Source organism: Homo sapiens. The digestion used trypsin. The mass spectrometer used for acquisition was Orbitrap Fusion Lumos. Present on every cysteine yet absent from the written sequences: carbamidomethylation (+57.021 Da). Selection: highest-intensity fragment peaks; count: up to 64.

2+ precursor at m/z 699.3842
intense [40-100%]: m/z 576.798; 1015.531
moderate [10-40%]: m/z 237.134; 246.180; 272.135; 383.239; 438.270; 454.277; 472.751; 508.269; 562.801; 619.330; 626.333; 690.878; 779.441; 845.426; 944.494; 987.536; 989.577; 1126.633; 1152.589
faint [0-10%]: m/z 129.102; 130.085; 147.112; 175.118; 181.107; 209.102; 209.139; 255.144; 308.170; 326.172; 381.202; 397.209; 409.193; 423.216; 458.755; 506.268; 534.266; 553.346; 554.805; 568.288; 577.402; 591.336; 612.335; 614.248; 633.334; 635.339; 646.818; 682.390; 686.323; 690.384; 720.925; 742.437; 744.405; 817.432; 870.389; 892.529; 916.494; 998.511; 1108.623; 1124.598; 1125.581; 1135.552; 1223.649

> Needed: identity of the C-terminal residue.
That is lysine (K).

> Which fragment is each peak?
147.11 = y1; 246.18 = y2; 383.24 = y3; 454.28 = y4; 553.35 = y5; 682.39 = y6; 779.44 = y7; 892.53 = y8; 989.58 = y9; 1126.63 = y10; 272.14 = b2; 409.19 = b3; 619.33 = b5; 845.43 = b7; 423.22 = b7²⁺; 944.49 = b8; 472.75 = b8²⁺; 1015.53 = b9; 508.27 = b9²⁺; 1152.59 = b10; 576.80 = b10²⁺; 626.33 = b11²⁺; 129.10 = y1-H2O; 130.09 = y1-NH3; 1108.62 = y10-H2O; 1223.65 = y11-H2O; 612.34 = y11-H2O²⁺; 998.51 = b9-NH3; 568.29 = b10-NH3²⁺; 381.20 = a3; 591.34 = a5; 817.43 = a7; 916.49 = a8; 987.54 = a9; 1124.60 = a10; 690.38 = precursor-H2O²⁺; 690.88 = precursor-NH3²⁺; 181.11 = int AH-CO; 209.10 = int AH; 209.14 = int HV-CO; 237.13 = int HV; 308.17 = int VAH; 326.17 = int PEV; 397.21 = int PEVA; 534.27 = int PEVAH; 633.33 = int PEVAHV

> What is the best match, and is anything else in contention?
  RDHPLPEVAHVK	near certain, 99%

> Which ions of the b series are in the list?
b2, b3, b5, b7, b8, b9, b10 and b11.

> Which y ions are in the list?
y1, y2, y3, y4, y5, y6, y7, y8, y9 and y10.

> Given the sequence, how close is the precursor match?
m/z calculated: 699.3860. Resulting error: -2.6 ppm.

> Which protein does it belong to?
Cytochrome c oxidase subunit 4 isoform 1, mitochondrial (COX4I1, P13073), residues 42 to 53.